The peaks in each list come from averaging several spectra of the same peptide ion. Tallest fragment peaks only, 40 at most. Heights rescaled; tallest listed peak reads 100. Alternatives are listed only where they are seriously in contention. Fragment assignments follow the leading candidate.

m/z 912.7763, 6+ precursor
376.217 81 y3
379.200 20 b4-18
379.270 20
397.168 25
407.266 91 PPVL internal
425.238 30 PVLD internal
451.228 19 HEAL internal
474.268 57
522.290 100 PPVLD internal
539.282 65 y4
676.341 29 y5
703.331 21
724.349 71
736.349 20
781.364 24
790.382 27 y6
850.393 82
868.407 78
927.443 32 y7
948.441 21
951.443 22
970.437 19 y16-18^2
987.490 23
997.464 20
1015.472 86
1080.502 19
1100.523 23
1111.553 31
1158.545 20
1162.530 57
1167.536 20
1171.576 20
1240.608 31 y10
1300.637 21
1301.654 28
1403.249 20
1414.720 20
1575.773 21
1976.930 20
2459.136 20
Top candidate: TTPPVLDSDGSFFLYSKLTVDKSRWQQGNVFSC[Carbamidomethyl]SVM[Oxidation]HEALHNHYTQK (prob. 30%); or TTPPVLDSDGSFFLYSKLTVDKSRW[Oxidation]QQGNVFSC[Carbamidomethyl]SVMHEALHNHYTQK (prob. 15%); or TTPPVLDSDGSFFLYSKLTVDKSRWQQGNVFSC[Carbamidomethyl]SVMH[Oxidation]EALHNHYTQK (prob. 10%)
Same sequence; the site is what is uncertain.

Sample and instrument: Fragmentation used: HCD.